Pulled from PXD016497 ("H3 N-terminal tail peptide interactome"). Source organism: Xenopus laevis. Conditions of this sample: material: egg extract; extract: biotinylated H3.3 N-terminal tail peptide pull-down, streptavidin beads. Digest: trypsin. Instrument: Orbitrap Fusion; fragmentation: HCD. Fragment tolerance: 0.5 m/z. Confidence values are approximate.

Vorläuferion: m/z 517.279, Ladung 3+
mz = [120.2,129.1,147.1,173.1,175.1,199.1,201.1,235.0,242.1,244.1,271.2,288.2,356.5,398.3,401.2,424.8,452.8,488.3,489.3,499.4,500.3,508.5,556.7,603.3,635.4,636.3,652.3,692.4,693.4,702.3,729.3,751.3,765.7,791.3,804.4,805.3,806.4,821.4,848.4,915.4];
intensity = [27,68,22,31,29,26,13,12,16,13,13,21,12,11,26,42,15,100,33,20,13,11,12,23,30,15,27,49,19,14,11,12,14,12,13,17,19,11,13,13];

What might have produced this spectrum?
KLKEDDEGFSLLR 0.99

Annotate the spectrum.
| m/z | ion |
|---|---|
| 488.3 | y4 |
| 692.4 | y6 |
| 489.3 | y4 M+1 |
| 635.4 | y5 |
| 175.1 | y1 |
| 120.2 | F immonium |
| 401.2 | y3 |
| 288.2 | y2 |
| 499.4 | b4 |
| 693.4 | y6 M+1 |
| 242.1 | b2 |
| 636.3 | y5 M+1 |
| 702.3 | y12-H2O^2 |
| 915.4 | b8 |
| 201.1 | y3^2 |
| 244.1 | b6^3 |
| 804.4 | y7-NH3 |
| 821.4 | y7 |
| 729.3 | b6 |

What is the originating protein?
X-ray repair cross-complementing protein 5 (xrcc5.L, Q6DDS9), residues 563 to 575 (not unique: other genes encoding it, 1).

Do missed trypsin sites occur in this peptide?
Yes, 2: after K1 and K3.

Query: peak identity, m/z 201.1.
Ion: y3^2. m/z: 201.1. Corresponds to the last 3 residues (LLR), charge 2+.

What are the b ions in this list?
b2, b4, b6 and b8.